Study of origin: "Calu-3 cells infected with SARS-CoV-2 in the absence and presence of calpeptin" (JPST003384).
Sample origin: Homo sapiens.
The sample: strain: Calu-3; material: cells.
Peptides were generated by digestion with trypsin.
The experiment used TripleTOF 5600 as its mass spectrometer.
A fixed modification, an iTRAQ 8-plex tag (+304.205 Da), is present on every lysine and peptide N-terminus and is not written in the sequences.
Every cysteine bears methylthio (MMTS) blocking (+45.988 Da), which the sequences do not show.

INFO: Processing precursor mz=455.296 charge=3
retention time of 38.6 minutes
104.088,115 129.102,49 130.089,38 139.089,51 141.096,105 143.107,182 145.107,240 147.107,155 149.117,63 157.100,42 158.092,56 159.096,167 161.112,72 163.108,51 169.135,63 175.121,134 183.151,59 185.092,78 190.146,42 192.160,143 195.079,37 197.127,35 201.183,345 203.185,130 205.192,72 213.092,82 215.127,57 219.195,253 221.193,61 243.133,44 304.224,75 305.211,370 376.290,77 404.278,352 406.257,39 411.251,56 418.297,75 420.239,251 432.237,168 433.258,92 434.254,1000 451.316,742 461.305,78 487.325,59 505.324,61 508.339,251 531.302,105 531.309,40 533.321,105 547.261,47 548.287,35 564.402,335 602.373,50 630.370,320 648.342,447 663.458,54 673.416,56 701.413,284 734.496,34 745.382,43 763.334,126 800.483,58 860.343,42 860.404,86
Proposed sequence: EPVAVLK
Confidence: near certain
Also possible: none
Modified residues: only the fixed ones
Explained intensity: 37%
Cleavages seen: 6 of 6
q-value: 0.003
Protein match: Beta-hexosaminidase subunit beta (HEXB, P07686)
Residues: 155-161
Organism: Homo sapiens
Measured neutral mass: 1362.866 Da
Peaks accounted for:
305.211,tag ion
406.257,a1
434.254,b1
451.316,y1
531.309,b2
564.402,y2
602.373,a3
630.370,b3
663.458,y3
673.416,a4
701.413,b4
734.496,y4
800.483,b5